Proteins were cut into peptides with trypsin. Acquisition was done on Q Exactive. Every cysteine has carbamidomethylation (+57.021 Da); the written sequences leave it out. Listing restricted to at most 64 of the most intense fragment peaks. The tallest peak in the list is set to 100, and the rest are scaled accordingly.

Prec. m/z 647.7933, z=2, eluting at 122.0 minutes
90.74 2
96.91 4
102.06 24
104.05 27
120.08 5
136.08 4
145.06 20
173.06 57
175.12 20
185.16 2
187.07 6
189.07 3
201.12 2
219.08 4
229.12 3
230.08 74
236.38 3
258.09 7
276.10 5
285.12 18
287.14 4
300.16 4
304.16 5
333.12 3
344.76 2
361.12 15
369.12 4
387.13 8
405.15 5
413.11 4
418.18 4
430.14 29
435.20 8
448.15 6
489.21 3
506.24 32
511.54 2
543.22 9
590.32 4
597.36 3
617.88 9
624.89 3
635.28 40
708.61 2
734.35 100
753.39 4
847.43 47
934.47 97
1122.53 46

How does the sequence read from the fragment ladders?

The neutral mass is 1293.572 Da for the 2+ precursor at m/z 647.7933.

Beginning at water plus a proton (19.018), read the y ions from the C-terminus:
y1 175.12: +156.10 = R
y2 304.16: +129.04 = E
y3 435.20: +131.04 = M
y4 506.24: +71.04 = A
y5 635.28: +129.04 = E
y6 734.35: +99.07 = V
y7 847.43: +113.08 = L/I
y8 934.47: +87.04 = S
y10 1122.53: +188.06 = a gap that may be G + M, or S + T (this step gives no order)
Step from the final y ion to the whole peptide (MH+): 172.05 = a gap that may be D + G (this step gives no order)

b ions read from the N-terminal end; the starting point is a proton (1.007):
b 173.06: +172.05 = a gap that may be D + G (this step gives no order)
b 230.08: +57.02 = G
b 361.12: +131.04 = M
b 448.15: +87.03 = S

That gives [172.05 Da]GMSLVEAMER; these steps do not settle the rest. Each L may be isoleucine.

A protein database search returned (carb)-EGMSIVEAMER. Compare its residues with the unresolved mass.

The gap of 172.05 is (carb)-E, calculated 172.048.
Total: 1293.569 Da calculated, 1293.572 Da from the precursor.

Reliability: fairly confident
Fragment assignments:
102.06 imm(E)
104.05 imm(M)
145.06 a1
173.06 b1
175.12 y1
189.07 int. GM
201.12 int. SI
219.08 int. MS
229.12 int. VE
230.08 b2
287.14 y2-NH3
300.16 int. VEA
304.16 y2
333.12 a3
361.12 b3
418.18 y3-NH3
430.14 b4-H2O
435.20 y3
448.15 b4
489.21 y4-NH3
506.24 y4
543.22 b5-H2O
635.28 y5
734.35 y6
847.43 y7
934.47 y8
1122.53 y10